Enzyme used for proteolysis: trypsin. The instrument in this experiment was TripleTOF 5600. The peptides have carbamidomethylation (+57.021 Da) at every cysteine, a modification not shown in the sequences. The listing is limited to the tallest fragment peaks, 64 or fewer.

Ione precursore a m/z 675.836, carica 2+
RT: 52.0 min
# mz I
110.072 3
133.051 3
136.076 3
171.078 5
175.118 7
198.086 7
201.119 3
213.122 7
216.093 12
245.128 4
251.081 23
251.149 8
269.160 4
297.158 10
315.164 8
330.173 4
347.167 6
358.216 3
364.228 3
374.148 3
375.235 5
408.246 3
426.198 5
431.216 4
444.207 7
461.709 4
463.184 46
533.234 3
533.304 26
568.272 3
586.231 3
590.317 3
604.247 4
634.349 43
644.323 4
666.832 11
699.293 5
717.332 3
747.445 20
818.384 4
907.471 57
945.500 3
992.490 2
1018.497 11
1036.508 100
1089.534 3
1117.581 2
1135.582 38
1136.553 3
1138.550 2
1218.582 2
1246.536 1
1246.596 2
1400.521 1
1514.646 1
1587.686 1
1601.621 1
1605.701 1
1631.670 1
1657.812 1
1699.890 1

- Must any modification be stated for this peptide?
  No reportable modification.

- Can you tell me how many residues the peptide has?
  Its length is 12 residues.

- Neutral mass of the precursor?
  Computed: 1349.657 Da. Method: (m/z − 1.00728) × 2.

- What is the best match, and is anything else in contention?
  NTVECITGTISR
Posterior probability: 99%

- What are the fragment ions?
  175.118 -> y1; 375.235 -> y3; 533.304 -> y5; 634.349 -> y6; 747.445 -> y7; 907.471 -> y8; 1036.508 -> y9; 1135.582 -> y10; 315.164 -> b3; 444.207 -> b4; 604.247 -> b5; 717.332 -> b6; 818.384 -> b7; 1089.534 -> b10; 245.128 -> y2-NH3; 1018.497 -> y9-H2O; 1117.581 -> y10-H2O; 198.086 -> b2-H2O; 297.158 -> b3-H2O; 426.198 -> b4-H2O; 586.231 -> b5-H2O; 666.832 -> precursor-H2O^2

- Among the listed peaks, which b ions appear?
  b3, b4, b5, b6, b7 and b10.